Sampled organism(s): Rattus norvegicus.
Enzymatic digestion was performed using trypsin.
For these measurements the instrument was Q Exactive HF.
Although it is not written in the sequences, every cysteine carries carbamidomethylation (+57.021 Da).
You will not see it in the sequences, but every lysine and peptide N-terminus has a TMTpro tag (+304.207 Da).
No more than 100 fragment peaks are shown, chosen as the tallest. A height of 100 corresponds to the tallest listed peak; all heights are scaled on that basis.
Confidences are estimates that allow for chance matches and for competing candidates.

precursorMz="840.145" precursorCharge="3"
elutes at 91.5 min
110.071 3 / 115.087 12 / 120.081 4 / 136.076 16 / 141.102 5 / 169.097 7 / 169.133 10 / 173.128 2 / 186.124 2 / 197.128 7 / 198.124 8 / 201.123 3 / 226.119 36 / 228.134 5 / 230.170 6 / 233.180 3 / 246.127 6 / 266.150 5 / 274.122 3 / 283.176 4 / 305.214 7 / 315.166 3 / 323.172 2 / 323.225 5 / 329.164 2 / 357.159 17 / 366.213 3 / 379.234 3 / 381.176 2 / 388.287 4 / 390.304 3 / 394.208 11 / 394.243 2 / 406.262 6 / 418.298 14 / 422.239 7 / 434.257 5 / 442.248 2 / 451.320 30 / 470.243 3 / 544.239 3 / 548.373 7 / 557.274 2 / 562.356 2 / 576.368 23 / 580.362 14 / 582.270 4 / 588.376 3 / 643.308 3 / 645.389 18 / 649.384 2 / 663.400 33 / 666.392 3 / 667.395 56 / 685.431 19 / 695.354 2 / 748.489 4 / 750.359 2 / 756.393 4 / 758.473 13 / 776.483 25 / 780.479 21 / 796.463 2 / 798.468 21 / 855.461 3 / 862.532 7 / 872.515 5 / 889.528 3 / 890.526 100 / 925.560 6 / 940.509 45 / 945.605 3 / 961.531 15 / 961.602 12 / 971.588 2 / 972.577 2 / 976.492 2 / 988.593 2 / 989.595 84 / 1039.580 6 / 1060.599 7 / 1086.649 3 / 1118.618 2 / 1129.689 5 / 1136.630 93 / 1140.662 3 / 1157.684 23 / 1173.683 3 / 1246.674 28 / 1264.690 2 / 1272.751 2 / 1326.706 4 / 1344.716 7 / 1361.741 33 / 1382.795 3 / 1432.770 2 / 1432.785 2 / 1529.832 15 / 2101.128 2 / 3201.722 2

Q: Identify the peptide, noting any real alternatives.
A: TGISLNVPAPQPVCISEK (0.99)

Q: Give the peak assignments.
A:
* 890.526 = b6
* 1136.630 = y7
* 989.595 = b7
* 667.395 = y3
* 940.509 = y5
* 226.119 = int. PQ
* 1361.741 = y9
* 663.400 = b4
* 451.320 = y1
* 1246.674 = y8-18
* 776.483 = b5
* 1157.684 = b9
* 576.368 = b3
* 780.479 = y4
* 645.389 = b4-18
* 357.159 = int. PVC
* 1529.832 = y11
* 580.362 = y2
* 758.473 = b5-18
* 961.602 = a7
* 394.208 = int. PAPQ
* 169.133 = int. VP-28
* 198.124 = int. PQ-28
* 1344.716 = y9-17
* 197.128 = int. VP
* 862.532 = a6
* 305.214 = intact tag
* 548.373 = a3
* 422.239 = int. PQPV
* 169.097 = int. PA
* 406.262 = b1
* 246.127 = int. CI-28
* 1039.580 = y6
* 141.102 = int. PA-28
* 1129.689 = a9
* 228.134 = int. LN
* 872.515 = b6-18
* 266.150 = int. PAP
* 748.489 = a5
* 582.270 = int. PQPVC
* 470.243 = int. PVCI
* 1086.649 = b8
* 1140.662 = b9-17
* 315.166 = int. SLN
* 1382.795 = b11
* 201.123 = int. IS
* 274.122 = int. CI
* 1118.618 = y7-18
* 1432.785 = y10
* 173.128 = int. IS-28
* 695.354 = int. PQPVCI
* 1264.690 = y8
* 323.172 = int. PQP
* 649.384 = y3-18
* 971.588 = b7-18
* 562.356 = y2-18
* 972.577 = b7-17
* 557.274 = int. PVCIS

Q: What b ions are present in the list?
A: b1, b3, b4, b5, b6, b7, b8, b9 and b11.

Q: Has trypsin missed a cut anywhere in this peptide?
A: Zero.

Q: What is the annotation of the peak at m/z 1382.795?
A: The ion b11 accounts for m/z 1382.795: the first 11 residues (TGISLNVPAPQ), charge 1+.

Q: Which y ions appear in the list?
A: y1, y2, y3, y4, y5, y6, y7, y8, y9, y10 and y11.